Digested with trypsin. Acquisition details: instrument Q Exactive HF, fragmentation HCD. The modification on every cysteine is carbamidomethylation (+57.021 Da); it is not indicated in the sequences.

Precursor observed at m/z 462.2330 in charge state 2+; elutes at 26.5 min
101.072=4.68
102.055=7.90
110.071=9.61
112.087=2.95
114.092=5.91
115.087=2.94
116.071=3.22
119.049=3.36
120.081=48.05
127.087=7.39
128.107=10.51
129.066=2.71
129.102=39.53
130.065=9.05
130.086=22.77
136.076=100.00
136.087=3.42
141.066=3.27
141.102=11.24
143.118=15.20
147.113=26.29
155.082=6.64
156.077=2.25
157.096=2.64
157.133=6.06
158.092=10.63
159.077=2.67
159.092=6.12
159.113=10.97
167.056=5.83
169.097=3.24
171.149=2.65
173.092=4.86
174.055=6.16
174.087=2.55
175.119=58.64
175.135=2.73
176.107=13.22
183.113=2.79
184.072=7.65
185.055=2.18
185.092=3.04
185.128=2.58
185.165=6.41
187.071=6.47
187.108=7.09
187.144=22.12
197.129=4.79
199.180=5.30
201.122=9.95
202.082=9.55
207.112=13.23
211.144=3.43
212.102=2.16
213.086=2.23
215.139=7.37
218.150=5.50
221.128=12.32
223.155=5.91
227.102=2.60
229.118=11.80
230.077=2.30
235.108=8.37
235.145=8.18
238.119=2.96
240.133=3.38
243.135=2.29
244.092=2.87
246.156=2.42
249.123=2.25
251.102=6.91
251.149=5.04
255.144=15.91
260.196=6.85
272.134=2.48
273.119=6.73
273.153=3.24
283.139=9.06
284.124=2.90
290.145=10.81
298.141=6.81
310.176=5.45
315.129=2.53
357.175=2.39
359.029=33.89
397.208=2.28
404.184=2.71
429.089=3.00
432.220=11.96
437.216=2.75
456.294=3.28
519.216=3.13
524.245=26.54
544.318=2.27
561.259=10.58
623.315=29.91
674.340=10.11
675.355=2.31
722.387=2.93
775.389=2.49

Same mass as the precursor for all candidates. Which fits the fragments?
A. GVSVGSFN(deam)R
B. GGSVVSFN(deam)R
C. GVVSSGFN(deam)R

Pick B, GGSVVSFN(deam)R. Count the b and y ions that match: 5 for A, 7 for B and 4 for C.

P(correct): 99%
Peak labels: Imm-R-NH3 (112.087) | Imm-F (120.081) | y1-NH3 (158.092) | a3 (174.087) | y1 (175.119) | b3-H2O (184.072) | b3 (202.082) | y2-H2O (272.134) | y2-NH3 (273.119) | b4-H2O (283.139) | y2 (290.145) | y3 (437.216) | y4 (524.245) | y5 (623.315) | y6 (722.387)